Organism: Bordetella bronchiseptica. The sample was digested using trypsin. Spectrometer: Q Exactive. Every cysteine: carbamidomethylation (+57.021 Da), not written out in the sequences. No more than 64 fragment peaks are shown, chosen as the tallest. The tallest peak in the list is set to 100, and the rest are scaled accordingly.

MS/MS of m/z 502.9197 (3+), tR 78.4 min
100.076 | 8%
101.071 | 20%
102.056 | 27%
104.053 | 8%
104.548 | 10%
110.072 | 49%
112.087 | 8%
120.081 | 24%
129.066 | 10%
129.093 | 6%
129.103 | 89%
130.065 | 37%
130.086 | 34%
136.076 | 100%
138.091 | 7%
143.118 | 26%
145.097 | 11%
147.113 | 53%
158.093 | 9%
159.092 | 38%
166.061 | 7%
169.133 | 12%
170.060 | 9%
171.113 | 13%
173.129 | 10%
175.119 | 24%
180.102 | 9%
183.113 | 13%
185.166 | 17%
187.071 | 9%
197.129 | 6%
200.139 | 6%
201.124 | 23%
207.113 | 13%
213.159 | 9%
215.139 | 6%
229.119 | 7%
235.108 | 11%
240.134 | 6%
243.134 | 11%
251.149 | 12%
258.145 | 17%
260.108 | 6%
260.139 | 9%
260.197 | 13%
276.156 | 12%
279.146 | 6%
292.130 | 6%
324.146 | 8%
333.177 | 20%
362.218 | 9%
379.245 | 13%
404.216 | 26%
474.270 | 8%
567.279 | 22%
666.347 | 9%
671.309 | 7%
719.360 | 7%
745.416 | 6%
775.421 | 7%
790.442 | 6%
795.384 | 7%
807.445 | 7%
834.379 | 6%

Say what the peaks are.
102.056 is imm(E), 104.053 is imm(M), 110.072 is imm(H), 129.103 is y1-H2O, 130.086 is y1-NH3, 136.076 is imm(Y), 147.113 is y1, 159.092 is imm(W), 258.145 is y2-H2O, 276.156 is y2, 292.130 is int YAG, 333.177 is y3, 362.218 is b3-NH3, 379.245 is b3, 404.216 is y4, 567.279 is y5, 666.347 is y6, 795.384 is y7

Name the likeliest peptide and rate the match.
KIHWM[Oxidation]EVYAGEK (confident, 99%)

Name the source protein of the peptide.
Isocitrate dehydrogenase [NADP] (icd, A0ABR4RLH2), residues 64 to 75.

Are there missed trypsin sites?
1, C-terminal to K1.

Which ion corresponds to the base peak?
It is imm(Y) at m/z 136.076: the immonium ion of tyrosine.